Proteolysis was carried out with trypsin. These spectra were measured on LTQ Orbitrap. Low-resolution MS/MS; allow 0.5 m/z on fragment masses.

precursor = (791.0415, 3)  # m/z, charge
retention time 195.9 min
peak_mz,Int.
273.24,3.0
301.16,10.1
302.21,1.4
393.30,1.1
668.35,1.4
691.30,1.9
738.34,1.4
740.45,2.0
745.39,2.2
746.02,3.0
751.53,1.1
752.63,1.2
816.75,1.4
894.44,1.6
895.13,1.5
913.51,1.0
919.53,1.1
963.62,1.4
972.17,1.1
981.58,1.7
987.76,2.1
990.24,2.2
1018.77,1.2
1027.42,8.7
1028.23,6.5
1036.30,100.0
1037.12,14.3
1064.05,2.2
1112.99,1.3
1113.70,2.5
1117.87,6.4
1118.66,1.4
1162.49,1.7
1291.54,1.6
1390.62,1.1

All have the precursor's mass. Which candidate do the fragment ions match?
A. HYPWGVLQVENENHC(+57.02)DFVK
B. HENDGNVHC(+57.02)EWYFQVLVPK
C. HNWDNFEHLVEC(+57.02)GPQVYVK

Candidate A: HYPWGVLQVENENHC(+57.02)DFVK.

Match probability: 99%
Annotated peaks:
393.30 → y3
668.35 → y5
1162.49 → y9
1291.54 → y10
1390.62 → y11
987.76 → y16++
1036.30 → y17++
1117.87 → y18++
745.39 → y18+++
301.16 → b2
990.24 → b16++
273.24 → a2
1027.42 → y17-NH3++ or y17-H2O++